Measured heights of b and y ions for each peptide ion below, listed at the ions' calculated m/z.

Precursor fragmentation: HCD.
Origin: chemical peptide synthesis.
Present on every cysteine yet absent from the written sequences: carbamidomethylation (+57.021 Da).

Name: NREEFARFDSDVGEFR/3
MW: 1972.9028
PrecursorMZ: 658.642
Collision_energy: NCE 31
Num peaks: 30
175.119 23 y1+
271.151 6 b2+
304.164 1 y5++
322.187 100 y2+
374.175 1 b6++
400.194 4 b3+
451.230 1 y3+
452.225 14 b7++
508.251 16 y4+
525.759 2 b8++
529.237 14 b4+
583.273 65 b9++
607.320 54 y5+
614.291 2 y10++
626.789 2 b10++
649.810 4 y11++
676.305 16 b5+
684.302 86 b11++
722.347 7 y6+
723.344 18 y12++
733.837 6 b12++
747.342 5 b6+
762.347 12 b13++
787.865 9 y13++
809.379 28 y7+
826.869 79 b14++
852.387 17 y14++
900.403 8 b15++
924.406 7 y8+
1071.474 8 y9+

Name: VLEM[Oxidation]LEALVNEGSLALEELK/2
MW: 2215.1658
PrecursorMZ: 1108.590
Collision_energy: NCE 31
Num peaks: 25
147.113 11 y1+
213.160 26 b2+
260.197 21 y2+
342.202 33 b3+
389.239 25 y3+
489.238 48 b4+
518.282 36 y4+
602.322 23 b5+
631.366 36 y5+
702.403 41 y6+
731.364 25 b6+
802.401 55 b7+
815.487 14 y7+
902.519 10 y8+
915.486 34 b8+
959.541 45 y9+
1014.554 14 b9+
1088.583 25 y10+
1128.597 3 b10+
1202.626 100 y11+
1301.695 76 y12+
1414.779 49 y13+
1485.816 44 y14+
1614.859 27 y15+
1727.943 8 y16+

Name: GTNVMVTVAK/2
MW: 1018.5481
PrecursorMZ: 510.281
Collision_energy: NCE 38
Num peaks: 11
147.113 71 y1+
159.076 26 b2+
218.150 82 y2+
273.119 29 b3+
317.218 38 y3+
372.188 7 b4+
418.266 70 y4+
517.334 63 y5+
648.375 100 y6+
747.443 19 y7+
861.486 14 y8+

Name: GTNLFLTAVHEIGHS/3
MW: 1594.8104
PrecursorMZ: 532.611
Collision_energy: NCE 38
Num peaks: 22
106.050 14 y1+
159.076 35 b2+
243.109 48 y2+
273.119 62 b3+
300.130 36 y3+
340.162 58 y6++
386.203 16 b4+
389.696 29 y7++
413.214 48 y4+
425.214 33 y8++
475.738 69 y9++
532.280 94 y10++
533.272 10 b5+
542.257 40 y5+
605.814 18 y11++
679.316 100 y6+
778.384 32 y7+
818.441 5 b8+
849.421 43 y8+
950.469 76 y9+
1063.553 16 y10+
1210.621 7 y11+

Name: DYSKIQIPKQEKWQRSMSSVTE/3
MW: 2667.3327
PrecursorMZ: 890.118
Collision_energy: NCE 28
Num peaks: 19
148.060 26 y1+
249.108 100 y2+
279.098 22 b2+
366.130 12 b3+
494.225 12 b4+
607.309 17 b5+
729.901 9 b12++
735.367 28 b6+
848.451 24 b7+
862.425 19 y14++
896.414 14 y8+
910.952 63 y15++
967.494 24 y16++
1031.523 26 y17++
1088.065 47 y18++
1152.112 20 y19++
1161.089 21 b19++
1195.628 19 y20++
1210.623 49 b20++

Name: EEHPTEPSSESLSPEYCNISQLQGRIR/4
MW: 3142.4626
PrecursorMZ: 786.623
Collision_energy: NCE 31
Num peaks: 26
175.119 7 y1+
259.092 2 b2+
396.151 8 b3+
410.677 2 b7++
479.283 2 y8++
546.279 3 y13+++
562.231 2 b10++
578.630 26 y14+++
592.847 2 y10++
605.747 5 b11++
607.641 5 y15+++
672.862 9 y11++
705.805 4 b13++
723.294 15 b6+
754.394 20 y12++
818.915 9 y13++
867.441 100 y14++
884.429 3 y23+++
907.379 7 b8+
910.957 64 y15++
967.499 17 y16++
994.411 3 b9+
1011.015 12 y17++
1075.537 4 y18++
1123.454 4 b10+
1210.486 5 b11+

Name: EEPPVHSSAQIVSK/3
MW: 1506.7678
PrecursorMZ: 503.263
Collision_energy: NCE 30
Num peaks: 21
147.113 45 y1+
234.145 64 y2+
259.092 8 b2+
333.213 19 y3+
345.166 62 b6++
356.145 52 b3+
388.682 21 b7++
432.198 8 b8++
453.198 10 b4+
467.717 9 b9++
478.762 47 y9++
531.746 100 b10++
552.266 51 b5+
576.822 47 y11++
588.288 29 b11++
645.393 17 y6+
732.425 33 y7+
819.457 86 y8+
956.516 13 y9+
1062.485 20 b10+
1175.569 9 b11+

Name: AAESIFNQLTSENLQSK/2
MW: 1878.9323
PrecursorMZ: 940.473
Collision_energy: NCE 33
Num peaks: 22
143.081 51 b2+
147.113 12 y1+
234.145 44 y2+
272.124 34 b3+
359.156 57 b4+
362.203 31 y3+
472.240 22 b5+
475.287 24 y4+
589.330 52 y5+
619.309 7 b6+
718.373 23 y6+
733.352 6 b7+
805.405 63 y7+
861.410 10 b8+
906.453 100 y8+
974.494 4 b9+
1019.537 70 y9+
1147.595 27 y10+
1261.638 56 y11+
1408.707 75 y12+
1521.791 7 y13+
1608.823 5 y14+

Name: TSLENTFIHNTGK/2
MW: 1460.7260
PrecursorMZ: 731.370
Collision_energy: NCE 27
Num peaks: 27
147.113 17 y1+
189.087 35 b2+
204.134 23 y2+
302.171 21 b3+
305.182 23 y3+
419.225 53 y4+
431.214 32 b4+
516.267 19 y9++
545.257 15 b5+
556.284 92 y5+
580.788 30 y10++
637.330 100 y11++
646.304 10 b6+
658.318 5 b12++
669.368 57 y6+
680.846 43 y12++
793.373 7 b7+
816.436 69 y7+
906.457 6 b8+
917.484 51 y8+
1031.527 91 y9+
1043.516 19 b9+
1157.559 9 b10+
1160.569 60 y10+
1258.606 9 b11+
1273.654 20 y11+
1315.628 9 b12+

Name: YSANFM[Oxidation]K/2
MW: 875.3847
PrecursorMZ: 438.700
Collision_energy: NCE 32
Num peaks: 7
147.113 28 y1+
251.103 37 b2+
294.148 71 y2+
441.217 56 y3+
555.260 35 y4+
626.297 67 y5+
713.329 100 y6+